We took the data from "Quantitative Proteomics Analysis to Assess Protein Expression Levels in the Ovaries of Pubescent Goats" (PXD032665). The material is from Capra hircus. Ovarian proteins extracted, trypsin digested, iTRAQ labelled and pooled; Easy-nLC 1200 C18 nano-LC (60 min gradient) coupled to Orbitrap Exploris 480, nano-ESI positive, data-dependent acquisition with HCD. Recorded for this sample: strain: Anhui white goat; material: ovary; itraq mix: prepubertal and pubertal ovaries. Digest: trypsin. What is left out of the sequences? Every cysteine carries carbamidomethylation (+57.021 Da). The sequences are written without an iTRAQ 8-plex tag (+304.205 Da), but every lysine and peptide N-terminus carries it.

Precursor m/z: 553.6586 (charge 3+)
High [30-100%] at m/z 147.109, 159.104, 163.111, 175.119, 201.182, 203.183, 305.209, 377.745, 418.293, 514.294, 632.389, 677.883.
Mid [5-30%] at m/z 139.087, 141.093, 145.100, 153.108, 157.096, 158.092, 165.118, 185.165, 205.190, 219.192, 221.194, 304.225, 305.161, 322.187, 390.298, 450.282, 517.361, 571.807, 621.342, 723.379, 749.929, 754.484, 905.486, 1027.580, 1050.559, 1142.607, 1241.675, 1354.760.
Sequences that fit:
* LVDTGDKFR (near certain, 99%)
Mods: only the fixed ones; Elemental formula: C60[13C]14H123N19[15N]2O21; Explained intensity: 47%; Cleavages seen: 6 of 8; Order taken from the database: T4-D6
Identified fragments: 175.12: y1, 322.19: y2, 754.48: y3, 377.75: y3^2, 1027.58: y6, 514.29: y6^2, 1142.61: y7, 571.81: y7^2, 1241.68: y8, 621.34: y8^2, 418.29: b1, 517.36: b2, 632.39: b3, 905.49: b6, 158.09: y1-NH3, 305.16: y2-NH3, 390.30: a1